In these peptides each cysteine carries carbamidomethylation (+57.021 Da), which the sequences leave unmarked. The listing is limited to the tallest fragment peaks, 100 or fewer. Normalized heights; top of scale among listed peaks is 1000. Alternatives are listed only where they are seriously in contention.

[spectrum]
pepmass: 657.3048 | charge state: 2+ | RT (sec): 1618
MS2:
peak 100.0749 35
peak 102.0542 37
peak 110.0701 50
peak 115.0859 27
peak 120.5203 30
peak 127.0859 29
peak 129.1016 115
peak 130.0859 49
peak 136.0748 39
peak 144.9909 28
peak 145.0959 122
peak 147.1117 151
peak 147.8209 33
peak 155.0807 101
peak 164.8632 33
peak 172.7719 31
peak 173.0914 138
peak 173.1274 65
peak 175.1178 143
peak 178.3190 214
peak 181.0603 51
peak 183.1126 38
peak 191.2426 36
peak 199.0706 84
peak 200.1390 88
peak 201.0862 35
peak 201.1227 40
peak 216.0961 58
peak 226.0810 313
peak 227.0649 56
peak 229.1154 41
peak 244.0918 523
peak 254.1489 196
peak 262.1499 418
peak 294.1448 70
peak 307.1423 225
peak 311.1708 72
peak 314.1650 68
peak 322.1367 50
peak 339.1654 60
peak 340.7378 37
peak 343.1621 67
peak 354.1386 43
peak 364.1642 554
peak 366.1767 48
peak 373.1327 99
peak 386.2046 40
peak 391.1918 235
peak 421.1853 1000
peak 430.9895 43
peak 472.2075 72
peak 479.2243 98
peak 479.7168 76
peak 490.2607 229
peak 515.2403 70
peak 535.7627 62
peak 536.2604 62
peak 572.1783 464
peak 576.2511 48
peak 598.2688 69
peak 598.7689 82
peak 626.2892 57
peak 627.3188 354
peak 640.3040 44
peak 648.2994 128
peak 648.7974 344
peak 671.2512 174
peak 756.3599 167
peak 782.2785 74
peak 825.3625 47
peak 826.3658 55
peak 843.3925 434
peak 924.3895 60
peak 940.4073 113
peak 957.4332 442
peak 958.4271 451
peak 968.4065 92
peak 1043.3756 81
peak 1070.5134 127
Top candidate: ENINSEHVESR
Estimated confidence: very strong, 99%
Theoretical neutral mass: 1312.6008 Da
Precursor error: -4.3 ppm
Matched intensity: 44%
Order taken from the database: E1-N2
Explained peaks: 102.05 is a1; 110.07 is H immonium; 175.12 is y1; 201.12 is internal VE-28; 216.10 is a2; 226.08 is b2-18; 227.06 is b2-17; 229.12 is internal VE; 244.09 is b2; 262.15 is y2; 314.17 is y5^2; 339.17 is b3-18; 354.14 is internal SEH; 366.18 is internal EHV; 391.19 is y3; 479.22 is y8^2; 490.26 is y4; 535.76 is y9^2; 536.26 is y9^2 iso1; 627.32 is y5; 648.30 is precursor-18^2; 648.80 is precursor-17^2; 756.36 is y6; 826.37 is y7-17; 843.39 is y7; 940.41 is y8-17; 957.43 is y8; 1070.51 is y9

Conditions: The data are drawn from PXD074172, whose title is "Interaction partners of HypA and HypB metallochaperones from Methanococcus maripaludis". Biological source: Methanococcus maripaludis. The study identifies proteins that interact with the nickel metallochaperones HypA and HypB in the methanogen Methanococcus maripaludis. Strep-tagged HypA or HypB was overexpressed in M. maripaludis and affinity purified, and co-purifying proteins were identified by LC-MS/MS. Strep-tagged bait proteins purified on Strep-Tactin resin; bait-containing fractions combined and processed (some as gel bands); LC-MS/MS on Orbitrap Fusion Lumos. The digest was prepared with trypsin. Note that the instrument was Orbitrap Fusion Lumos.